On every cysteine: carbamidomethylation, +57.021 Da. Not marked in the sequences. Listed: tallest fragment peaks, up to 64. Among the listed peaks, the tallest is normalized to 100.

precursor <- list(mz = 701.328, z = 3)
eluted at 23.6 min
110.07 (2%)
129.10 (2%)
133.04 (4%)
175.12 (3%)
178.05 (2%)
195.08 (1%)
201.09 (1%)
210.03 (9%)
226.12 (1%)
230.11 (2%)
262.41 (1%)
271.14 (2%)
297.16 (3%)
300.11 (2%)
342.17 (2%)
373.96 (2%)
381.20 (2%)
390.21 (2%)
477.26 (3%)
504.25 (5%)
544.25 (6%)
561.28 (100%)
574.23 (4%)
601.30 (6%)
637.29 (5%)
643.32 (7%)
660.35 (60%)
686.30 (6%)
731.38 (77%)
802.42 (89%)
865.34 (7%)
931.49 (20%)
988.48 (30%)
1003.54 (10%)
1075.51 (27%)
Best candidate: TQKHDGCLSSGEAAVGNTGGR [99%]
Modifications: only the fixed ones | Molecular formula: C82H136N30O33S | Calculated mass: 2100.9607 Da | Backbone bonds with an ion: 10 of 20 | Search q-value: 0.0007 | Source protein: AB hydrolase-1 domain-containing protein (CHLRE_12g489200v5, A0A2K3D289) | Precursor neutral mass: 2100.962 Da
Fragment ions: immonium H at 110.07, immonium C(cam) at 133.04, y1 at 175.12, int EA at 201.09, b2 at 230.11, int VGN at 271.14, y4 at 390.21, b4-H2O at 477.26, y5 at 504.25, y6-NH3 at 544.25, y6 at 561.28, y7-NH3 at 643.32, y7 at 660.35, b13²⁺ at 686.30, y8 at 731.38, y9 at 802.42, y11 at 988.48, y12 at 1075.51

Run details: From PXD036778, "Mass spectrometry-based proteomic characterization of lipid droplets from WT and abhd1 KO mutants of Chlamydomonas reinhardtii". Sample origin: Chlamydomonas reinhardtii. Lipid droplets isolated by sucrose gradient flotation from French-press lysed N-starved cells, detergent and salt washed, trypsin digested, nanoLC-MS/MS on Q Exactive HF, label-free. Proteolytic enzyme: trypsin. Spectra from Q Exactive HF.